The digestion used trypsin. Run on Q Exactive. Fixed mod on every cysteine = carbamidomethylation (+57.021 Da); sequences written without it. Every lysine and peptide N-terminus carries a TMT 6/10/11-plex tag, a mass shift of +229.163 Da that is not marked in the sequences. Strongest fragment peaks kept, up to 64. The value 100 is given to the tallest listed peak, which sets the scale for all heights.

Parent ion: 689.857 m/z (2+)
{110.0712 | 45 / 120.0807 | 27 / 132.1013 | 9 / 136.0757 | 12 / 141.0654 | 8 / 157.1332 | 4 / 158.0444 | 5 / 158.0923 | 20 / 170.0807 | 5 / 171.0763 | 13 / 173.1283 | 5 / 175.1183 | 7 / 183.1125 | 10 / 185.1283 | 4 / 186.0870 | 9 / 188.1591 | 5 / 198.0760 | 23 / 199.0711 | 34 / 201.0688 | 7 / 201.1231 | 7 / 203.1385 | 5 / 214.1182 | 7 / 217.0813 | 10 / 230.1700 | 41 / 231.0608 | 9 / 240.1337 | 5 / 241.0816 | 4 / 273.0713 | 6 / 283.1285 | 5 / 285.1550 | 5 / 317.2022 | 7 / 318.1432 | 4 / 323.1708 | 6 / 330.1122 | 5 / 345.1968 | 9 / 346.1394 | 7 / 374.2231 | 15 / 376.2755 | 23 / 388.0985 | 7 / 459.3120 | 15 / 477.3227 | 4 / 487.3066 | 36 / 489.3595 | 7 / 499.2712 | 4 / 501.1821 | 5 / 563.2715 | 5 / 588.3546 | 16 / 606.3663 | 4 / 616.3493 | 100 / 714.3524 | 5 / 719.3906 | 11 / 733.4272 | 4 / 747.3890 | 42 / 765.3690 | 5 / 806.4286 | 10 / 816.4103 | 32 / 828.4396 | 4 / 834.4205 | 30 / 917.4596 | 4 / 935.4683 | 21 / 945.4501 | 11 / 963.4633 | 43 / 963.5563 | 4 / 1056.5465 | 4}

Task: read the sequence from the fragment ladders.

Precursor m/z = 689.857, charge = 2+, neutral mass = 1377.699 Da.

b-ion ladder, read starting at the N-terminus, from a single proton (1.007):
b1 317.2022: +316.1949 = S with the terminal +229.16
b2 374.2231: +57.0209 = G
b3 487.3066: +113.0835 = L/I
b4 616.3493: +129.0427 = E
b5 747.3890: +131.0397 = M
b6 834.4205: +87.0315 = S
b7 963.4633: +129.0428 = E
Delta mass, final b ion to full peptide (MH+ minus water): 397.23 = a stretch of undetermined residues

Together the steps give SGLEMSE[gap 397.23], with each open stretch written as its mass. L is written for L/I.

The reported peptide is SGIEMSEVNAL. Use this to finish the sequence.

VNAL weighs 397.233, for the gap of 397.23.
The peptide's calculated mass is 1377.701 Da.

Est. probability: 99%
Interpreted peaks:
- y1, 132.1013
- int(NA-CO), 158.0923
- y2-H2O, 185.1283
- int(NA), 186.0870
- int(SE-H2O), 199.0711
- y2, 203.1385
- int(VN), 214.1182
- int(SE), 217.0813
- tag ion, 230.1700
- int(VNA), 285.1550
- b1, 317.2022
- b2, 374.2231
- a3, 459.3120
- b3, 487.3066
- a4, 588.3546
- b4, 616.3493
- a5, 719.3906
- b5, 747.3890
- a6, 806.4286
- b6-H2O, 816.4103
- b6, 834.4205
- a7, 935.4683
- b7-H2O, 945.4501
- b7, 963.4633